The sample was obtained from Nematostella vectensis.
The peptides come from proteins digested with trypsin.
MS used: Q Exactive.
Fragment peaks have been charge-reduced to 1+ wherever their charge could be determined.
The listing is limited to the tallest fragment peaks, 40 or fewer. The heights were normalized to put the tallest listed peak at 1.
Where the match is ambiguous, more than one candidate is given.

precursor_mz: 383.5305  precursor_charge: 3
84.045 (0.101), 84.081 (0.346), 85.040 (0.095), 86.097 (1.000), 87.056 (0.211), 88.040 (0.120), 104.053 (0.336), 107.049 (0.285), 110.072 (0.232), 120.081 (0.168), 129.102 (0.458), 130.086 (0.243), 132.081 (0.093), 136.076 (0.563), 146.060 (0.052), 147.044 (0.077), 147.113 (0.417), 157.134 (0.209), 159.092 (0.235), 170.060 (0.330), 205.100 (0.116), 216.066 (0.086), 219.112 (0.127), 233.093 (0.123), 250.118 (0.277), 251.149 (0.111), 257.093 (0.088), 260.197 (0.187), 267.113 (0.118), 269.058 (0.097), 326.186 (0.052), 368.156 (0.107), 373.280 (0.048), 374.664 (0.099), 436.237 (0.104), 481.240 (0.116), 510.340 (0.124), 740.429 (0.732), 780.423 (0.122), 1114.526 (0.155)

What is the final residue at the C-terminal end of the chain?
Lysine (K)

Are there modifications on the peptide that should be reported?
Negative.

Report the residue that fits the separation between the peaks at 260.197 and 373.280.
It works out to 113.083, which fits leucine or isoleucine (L/I) (residue mass 113.084).

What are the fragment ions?
imm(E-H2O) 84.045; imm(K-NH3) 84.081; imm(L/I) 86.097; a1 87.056; imm(M) 104.053; imm(H) 110.072; y1-H2O 129.102; y1-NH3 130.086; imm(Y) 136.076; y1 147.113; internal-MT-CO 205.100; internal-MT 233.093; a2 250.118; internal-HL 251.149; y2 260.197; internal-TEH 368.156; y3 373.280; y7++ 436.237; internal-TEHL 481.240; y4 510.340; y6 740.429

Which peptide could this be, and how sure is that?
NYMTEHLLK
Probability correct: 0.99

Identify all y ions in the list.
y1, y2, y3, y4, y6 and y7.

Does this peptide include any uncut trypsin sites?
No site was missed.